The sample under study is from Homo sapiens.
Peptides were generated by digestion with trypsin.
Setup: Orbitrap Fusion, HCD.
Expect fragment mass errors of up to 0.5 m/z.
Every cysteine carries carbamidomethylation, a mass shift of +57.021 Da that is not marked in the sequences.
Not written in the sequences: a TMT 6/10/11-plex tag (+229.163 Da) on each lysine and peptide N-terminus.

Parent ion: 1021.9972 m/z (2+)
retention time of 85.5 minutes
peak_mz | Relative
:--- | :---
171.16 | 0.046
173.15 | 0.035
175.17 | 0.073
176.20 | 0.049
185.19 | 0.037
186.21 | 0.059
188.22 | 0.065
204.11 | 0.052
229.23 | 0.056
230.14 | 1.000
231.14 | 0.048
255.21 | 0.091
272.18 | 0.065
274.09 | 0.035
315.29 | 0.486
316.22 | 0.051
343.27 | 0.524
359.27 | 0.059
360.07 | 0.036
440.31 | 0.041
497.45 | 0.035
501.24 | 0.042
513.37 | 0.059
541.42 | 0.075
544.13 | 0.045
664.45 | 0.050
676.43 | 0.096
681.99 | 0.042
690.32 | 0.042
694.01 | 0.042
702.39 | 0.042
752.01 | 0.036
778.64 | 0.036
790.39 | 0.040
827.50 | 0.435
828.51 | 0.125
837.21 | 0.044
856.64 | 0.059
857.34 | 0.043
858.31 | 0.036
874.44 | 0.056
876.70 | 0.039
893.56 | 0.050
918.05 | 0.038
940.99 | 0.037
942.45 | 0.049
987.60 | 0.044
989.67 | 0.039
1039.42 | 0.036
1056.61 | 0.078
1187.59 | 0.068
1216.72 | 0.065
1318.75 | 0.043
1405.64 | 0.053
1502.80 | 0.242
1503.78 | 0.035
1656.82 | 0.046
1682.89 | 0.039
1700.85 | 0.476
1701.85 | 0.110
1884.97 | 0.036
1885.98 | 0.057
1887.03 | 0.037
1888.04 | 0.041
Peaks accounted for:
175.17 → y1+
272.18 → y2+
359.27 → y3+
501.24 → y5+
664.45 → y6+
827.50 → y7+
942.45 → y8+
1056.61 → y9+
1187.59 → y10+
1318.75 → y11+
1405.64 → y12+
1502.80 → y13+
752.01 → y13++
1700.85 → y15+
343.27 → b1+
440.31 → b2+
541.42 → b3+
856.64 → b6+
987.60 → b7+
1216.72 → b9+
255.21 → y2-NH3+
1039.42 → y9-NH3+
1682.89 → y15-H2O+
315.29 → a1+
513.37 → a3+
1656.82 → a13+
1503.78 → y13+ 13C
1701.85 → y15+ 13C
Interpretation: LPTPSMMNDYYAASPR
How sure: confident, 99%
Modified residues: only the fixed ones | Molecular formula: C87[13C]4H140N21[15N]O27S2 | Theoretical neutral mass: 2041.9804 Da | Error: -0.3 ppm | Explained intensity: 57% | Bond coverage: 14 of 15 | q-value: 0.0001 | Organism: Homo sapiens | Order not shown by the fragments: none